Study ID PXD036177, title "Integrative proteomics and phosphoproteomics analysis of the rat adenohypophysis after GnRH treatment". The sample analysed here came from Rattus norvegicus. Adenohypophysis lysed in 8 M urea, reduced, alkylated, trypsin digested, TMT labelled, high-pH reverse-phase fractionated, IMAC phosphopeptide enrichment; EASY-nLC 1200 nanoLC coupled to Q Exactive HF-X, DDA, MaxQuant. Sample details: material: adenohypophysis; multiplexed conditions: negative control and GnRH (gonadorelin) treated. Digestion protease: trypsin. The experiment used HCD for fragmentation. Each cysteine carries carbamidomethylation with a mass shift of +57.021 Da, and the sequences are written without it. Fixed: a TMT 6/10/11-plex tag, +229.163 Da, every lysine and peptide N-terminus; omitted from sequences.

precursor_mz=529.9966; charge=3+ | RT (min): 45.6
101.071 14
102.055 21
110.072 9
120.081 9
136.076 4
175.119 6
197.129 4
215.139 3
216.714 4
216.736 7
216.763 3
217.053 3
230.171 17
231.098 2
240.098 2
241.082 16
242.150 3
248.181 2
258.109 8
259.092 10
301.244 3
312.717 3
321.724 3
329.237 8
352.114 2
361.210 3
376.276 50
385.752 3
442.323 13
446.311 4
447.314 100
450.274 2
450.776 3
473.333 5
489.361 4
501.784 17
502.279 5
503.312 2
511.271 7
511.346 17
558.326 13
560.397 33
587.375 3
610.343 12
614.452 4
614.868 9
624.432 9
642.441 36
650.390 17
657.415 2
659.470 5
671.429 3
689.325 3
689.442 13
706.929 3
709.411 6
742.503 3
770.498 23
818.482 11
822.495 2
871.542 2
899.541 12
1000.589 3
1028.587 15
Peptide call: VLSLQEEIAK (high)
Molecular formula: C66[13C]8H128N14[15N]2O21
Monoisotopic mass: 1586.9649 Da
Precursor mass error: +1.9 ppm
Matched intensity: 70%
Backbone bonds with an ion: 8 of 9
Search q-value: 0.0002
Organism: Rattus norvegicus
Peak identities:
101.071 → immonium Q
102.055 → immonium E
230.171 → whole tag
231.098 → int(EE-CO)
240.098 → int(QE-H2O)
241.082 → int(EE-H2O)
242.150 → int(LQ)
258.109 → int(QE)
259.092 → int(EE)
301.244 → a1
329.237 → b1
376.276 → y1
442.323 → b2
447.314 → y2
511.346 → b3-H2O
560.397 → y3
624.432 → b4-H2O
642.441 → b4
671.429 → y4-H2O
689.442 → y4
742.503 → a5
770.498 → b5
818.482 → y5
871.542 → a6
899.541 → b6
1000.589 → a7
1028.587 → b7